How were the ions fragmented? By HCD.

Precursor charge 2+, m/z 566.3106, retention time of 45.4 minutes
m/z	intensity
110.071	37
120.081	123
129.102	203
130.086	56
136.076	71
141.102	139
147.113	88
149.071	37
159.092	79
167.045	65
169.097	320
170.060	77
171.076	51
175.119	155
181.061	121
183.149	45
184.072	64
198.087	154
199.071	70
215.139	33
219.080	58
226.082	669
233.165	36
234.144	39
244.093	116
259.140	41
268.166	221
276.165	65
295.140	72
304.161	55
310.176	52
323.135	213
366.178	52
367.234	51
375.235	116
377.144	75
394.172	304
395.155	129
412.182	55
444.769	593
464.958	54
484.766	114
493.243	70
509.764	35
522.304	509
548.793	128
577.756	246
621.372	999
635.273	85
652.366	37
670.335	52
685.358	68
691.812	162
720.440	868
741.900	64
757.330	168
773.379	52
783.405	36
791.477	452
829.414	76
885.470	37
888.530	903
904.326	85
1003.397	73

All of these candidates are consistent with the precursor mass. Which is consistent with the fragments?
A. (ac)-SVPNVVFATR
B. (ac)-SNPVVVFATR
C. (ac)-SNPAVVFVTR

Option C. Count the b and y ions that match: 2 for A, 6 for B and 11 for C.

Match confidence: 99%
Identified fragments:
175.119: y1
276.165: y2
375.235: y3
522.304: y4
621.372: y5
720.440: y6
791.477: y7
888.530: y8
444.769: y8^2
244.093: b2
412.182: b4
259.140: y2-NH3
226.082: b2-H2O
323.135: b3-H2O
394.172: b4-H2O
395.155: b4-NH3
493.243: b5-H2O
141.102: internal PA-CO
169.097: internal PA
268.166: internal PAV
367.234: internal PAVV
120.081: F immonium